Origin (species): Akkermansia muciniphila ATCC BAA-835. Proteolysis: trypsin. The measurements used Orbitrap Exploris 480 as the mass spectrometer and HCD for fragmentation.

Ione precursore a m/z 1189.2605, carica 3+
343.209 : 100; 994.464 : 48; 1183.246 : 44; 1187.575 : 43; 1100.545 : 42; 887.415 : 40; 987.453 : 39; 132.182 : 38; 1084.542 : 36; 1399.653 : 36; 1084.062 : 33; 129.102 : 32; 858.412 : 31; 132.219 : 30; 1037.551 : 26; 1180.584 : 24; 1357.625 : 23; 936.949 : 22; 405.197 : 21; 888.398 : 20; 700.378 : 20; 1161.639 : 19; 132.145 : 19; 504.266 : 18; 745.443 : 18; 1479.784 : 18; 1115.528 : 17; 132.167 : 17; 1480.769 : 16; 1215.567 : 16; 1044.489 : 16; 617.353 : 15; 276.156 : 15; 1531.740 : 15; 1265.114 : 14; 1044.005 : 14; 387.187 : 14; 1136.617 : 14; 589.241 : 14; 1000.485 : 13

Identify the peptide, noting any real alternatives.
ARCEELGVEISPDMKDVDVSQQVYEKLVEEK (0.90)

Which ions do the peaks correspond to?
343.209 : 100 [unassigned]; 994.464 : 48 [b18(2+)]; 1183.246 : 44 [p-18(3+)]; 1187.575 : 43 [b11]; 1100.545 : 42 [b10]; 887.415 : 40 [b16(2+)]; 987.453 : 39 [b9]; 132.182 : 38 [unassigned]; 1084.542 : 36 [unassigned]; 1399.653 : 36 [b13]; 1084.062 : 33 [y18(2+)]; 129.102 : 32 [y1-18]; 858.412 : 31 [b8]; 132.219 : 30 [unassigned]; 1037.551 : 26 [y8]; 1180.584 : 24 [unassigned]; 1357.625 : 23 [unassigned]; 936.949 : 22 [b17(2+)]; 405.197 : 21 [y3]; 888.398 : 20 [unassigned]; 700.378 : 20 [unassigned]; 1161.639 : 19 [unassigned]; 132.145 : 19 [unassigned]; 504.266 : 18 [y4]; 745.443 : 18 [y6]; 1479.784 : 18 [y12]; 1115.528 : 17 [unassigned]; 132.167 : 17 [unassigned]; 1480.769 : 16 [y26-17(2+)]; 1215.567 : 16 [b22(2+)]; 1044.489 : 16 [unassigned]; 617.353 : 15 [y5]; 276.156 : 15 [y2]; 1531.740 : 15 [b27(2+)]; 1265.114 : 14 [b23(2+)]; 1044.005 : 14 [b19(2+)]; 387.187 : 14 [y3-18]; 1136.617 : 14 [y9]; 589.241 : 14 [b5]; 1000.485 : 13 [unassigned]

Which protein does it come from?
Lysine--tRNA ligase (lysS, B2UQ97), residues 346 to 376.

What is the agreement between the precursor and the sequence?
The error is +7.5 ppm relative to the theoretical m/z of 1189.2515.

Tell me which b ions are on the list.
b5, b8, b9, b10, b11, b13, b16, b17, b18, b19, b22, b23 and b27.

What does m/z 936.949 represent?
You are looking at b17(2+) at m/z 936.949, which corresponds to the first 17 residues (ARCEELGVEISPDMKDV), charge 2+.